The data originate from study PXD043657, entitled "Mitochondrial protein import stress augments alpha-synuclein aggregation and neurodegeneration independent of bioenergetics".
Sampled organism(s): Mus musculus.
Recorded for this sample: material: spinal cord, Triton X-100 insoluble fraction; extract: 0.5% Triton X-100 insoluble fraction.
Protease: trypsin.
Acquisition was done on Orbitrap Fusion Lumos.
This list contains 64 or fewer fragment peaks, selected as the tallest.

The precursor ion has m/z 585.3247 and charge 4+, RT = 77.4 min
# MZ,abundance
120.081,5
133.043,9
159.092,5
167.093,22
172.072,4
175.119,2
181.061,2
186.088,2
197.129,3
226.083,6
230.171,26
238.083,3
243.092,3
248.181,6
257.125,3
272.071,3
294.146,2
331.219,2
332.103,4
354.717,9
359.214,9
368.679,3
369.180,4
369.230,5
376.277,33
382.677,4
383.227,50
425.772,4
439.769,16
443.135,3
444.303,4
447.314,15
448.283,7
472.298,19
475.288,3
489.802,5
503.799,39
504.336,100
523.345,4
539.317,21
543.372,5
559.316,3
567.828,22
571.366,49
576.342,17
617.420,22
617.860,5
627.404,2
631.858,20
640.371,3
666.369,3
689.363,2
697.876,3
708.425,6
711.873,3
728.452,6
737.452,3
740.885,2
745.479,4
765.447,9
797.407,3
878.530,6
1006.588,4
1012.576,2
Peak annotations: 133.04: C(cam) immonium, 172.07: internal GN, 186.09: internal GQ, 230.17: tag ion, 257.13: internal QAG, 331.22: a1, 332.10: internal C(+57.02)GN, 359.21: b1, 376.28: y1, 383.23: b4^2, 439.77: b5^2, 444.30: a2, 447.31: y2, 472.30: b2, 503.80: b6^2, 504.34: y3, 539.32: b7^2, 543.37: a3, 559.32: b8-17^2, 567.83: b8^2, 571.37: b3, 617.42: y4, 631.86: b9^2, 711.87: b10^2, 728.45: y5-17, 737.45: a4, 745.48: y5, 765.45: b4, 797.41: b12^2, 878.53: b5, 1006.59: b6
Matches:
1. (+229.16)-EIVH(+57.02)IQAGQC(+57.02)GNQIGAK(+229.16) (prob. 0.35)
2. (+229.16)-EIVH(+57.02)LQAGQC(+57.02)GNQIGAK(+229.16) (prob. 0.35)
3. other (prob. 0.30)
Neutral mass: 2337.270 Da